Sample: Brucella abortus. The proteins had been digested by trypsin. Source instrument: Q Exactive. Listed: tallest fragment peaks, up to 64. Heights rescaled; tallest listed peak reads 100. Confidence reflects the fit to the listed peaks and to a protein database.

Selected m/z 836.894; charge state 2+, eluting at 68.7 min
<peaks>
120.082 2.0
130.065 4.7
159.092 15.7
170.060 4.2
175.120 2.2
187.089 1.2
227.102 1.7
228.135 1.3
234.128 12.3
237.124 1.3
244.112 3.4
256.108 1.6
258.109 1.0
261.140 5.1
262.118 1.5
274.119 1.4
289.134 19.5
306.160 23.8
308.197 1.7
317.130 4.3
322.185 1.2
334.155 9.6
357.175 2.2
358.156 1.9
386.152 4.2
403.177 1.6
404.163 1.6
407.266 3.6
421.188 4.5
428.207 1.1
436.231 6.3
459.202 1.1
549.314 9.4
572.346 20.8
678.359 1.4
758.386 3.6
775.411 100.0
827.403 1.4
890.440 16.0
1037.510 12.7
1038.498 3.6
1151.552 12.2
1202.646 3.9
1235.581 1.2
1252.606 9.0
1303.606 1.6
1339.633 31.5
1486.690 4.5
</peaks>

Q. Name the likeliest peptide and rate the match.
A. WFSTNFDPEINFR
P(correct): 99%
Competing matches: nothing close

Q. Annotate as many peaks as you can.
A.
m/z 775.411: y6
m/z 1339.633: y11
m/z 306.160: a2
m/z 890.440: y7
m/z 159.092: imm(W)
m/z 1037.510: y8
m/z 1151.552: y9
m/z 334.155: b2
m/z 549.314: y4
m/z 1252.606: y10
m/z 436.231: y3
m/z 421.188: b3
m/z 1486.690: y12
m/z 758.386: y6-NH3
m/z 175.120: y1
m/z 357.175: internal EIN
m/z 120.082: imm(F)
m/z 227.102: internal PE
m/z 403.177: b3-H2O
m/z 262.118: internal NF
m/z 678.359: y5
m/z 228.135: internal IN
m/z 1235.581: y10-NH3
m/z 322.185: y2

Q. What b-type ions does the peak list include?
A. b2 and b3.

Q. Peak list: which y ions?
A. y1, y2, y3, y4, y5, y6, y7, y8, y9, y10, y11 and y12.